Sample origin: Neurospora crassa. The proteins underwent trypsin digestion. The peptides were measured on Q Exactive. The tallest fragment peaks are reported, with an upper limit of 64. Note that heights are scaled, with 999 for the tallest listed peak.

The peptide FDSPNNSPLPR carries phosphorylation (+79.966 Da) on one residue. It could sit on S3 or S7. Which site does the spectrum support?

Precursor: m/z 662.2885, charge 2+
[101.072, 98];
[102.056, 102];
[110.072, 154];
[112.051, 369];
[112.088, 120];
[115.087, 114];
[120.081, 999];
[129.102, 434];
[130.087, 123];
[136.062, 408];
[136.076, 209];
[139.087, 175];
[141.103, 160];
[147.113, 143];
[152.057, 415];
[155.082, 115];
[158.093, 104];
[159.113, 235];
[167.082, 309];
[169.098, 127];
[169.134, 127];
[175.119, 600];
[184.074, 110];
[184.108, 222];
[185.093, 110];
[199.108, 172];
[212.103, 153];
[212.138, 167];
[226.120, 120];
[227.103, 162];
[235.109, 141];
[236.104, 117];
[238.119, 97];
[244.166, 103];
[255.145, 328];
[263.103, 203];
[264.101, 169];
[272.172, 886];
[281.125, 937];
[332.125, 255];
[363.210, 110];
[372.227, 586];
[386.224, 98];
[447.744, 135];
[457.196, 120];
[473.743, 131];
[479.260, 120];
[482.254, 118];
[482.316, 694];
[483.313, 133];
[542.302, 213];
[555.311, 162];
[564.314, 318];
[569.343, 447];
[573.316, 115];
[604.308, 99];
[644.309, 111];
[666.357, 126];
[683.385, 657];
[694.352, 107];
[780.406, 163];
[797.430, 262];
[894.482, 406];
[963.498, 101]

A modification at S3 accounts for y5 at 569.343, y6 at 683.385 and y8 at 894.482, whereas one at S7 does not. The modification is assigned to S3: FDS[Phospho]PNNSPLPR.

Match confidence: very strong, 99%
Labelled peaks: 175.119 [y1]; 272.172 [y2]; 569.343 [y5]; 683.385 [y6]; 797.430 [y7]; 894.482 [y8]; 447.744 [y8(2+)]; 263.103 [b2]; 158.093 [y1-17]; 255.145 [y2-17]; 666.357 [y6-17]; 780.406 [y7-17]; 963.498 [y9-98]; 482.254 [y9-98(2+)]; 332.125 [b3-98]; 235.109 [a2]; 167.082 [int. SP-18]; 184.108 [int. PN-28]; 185.093 [int. SP]; 212.103 [int. PN]; 112.088 [R-17 immonium]; 120.081 [F immonium]